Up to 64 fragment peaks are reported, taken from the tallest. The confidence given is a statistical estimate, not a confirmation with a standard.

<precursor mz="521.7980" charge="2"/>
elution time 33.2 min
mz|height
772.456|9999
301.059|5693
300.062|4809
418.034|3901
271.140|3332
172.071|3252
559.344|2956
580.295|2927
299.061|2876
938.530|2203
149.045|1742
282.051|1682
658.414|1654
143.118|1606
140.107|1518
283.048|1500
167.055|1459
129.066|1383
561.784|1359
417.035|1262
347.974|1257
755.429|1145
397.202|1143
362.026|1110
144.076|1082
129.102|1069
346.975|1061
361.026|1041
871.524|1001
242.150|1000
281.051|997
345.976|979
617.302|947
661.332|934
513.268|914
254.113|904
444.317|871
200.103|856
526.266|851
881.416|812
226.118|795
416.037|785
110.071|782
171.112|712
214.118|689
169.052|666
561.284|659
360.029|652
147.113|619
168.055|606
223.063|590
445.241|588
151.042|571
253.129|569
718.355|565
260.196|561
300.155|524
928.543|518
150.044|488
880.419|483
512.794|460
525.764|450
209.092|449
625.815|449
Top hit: NGVNVDK[Propionyl]LK
Confidence: fairly high
Also possible: nothing close
Theoretical neutral mass: 1041.5819 Da
Intensity explained: 34%
Bond coverage: 8 of 8
Observed mass: 1041.581 Da
Ions assigned:
y1: 147.11
y2: 260.20
y3: 444.32
y4: 559.34
y5: 658.41
y6: 772.46
y7: 871.52
y8: 928.54
b2: 172.07
b3: 271.14
y1-18: 129.10
y6-17: 755.43
b3-18: 253.13
b3-17: 254.11
a2: 144.08
precursor-18^2: 512.79
NVDK[Propionyl] internal: 513.27

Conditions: Nuclei isolation, acid (HCl or H2SO4) histone extraction, TCA precipitation; propionic anhydride derivatization, trypsin digestion, phenyl isocyanate derivatization; EASY-nLC 1000, 50 cm C18, 90 min gradient, Orbitrap Fusion Lumos, positive DDA with CID and HCD. Conditions of this sample: organism: Acanthamoeba castellanii; extract: acid-extracted histones. The protein sample was treated with trypsin for digestion. Note that the data were acquired on Orbitrap Fusion Lumos with HCD fragmentation.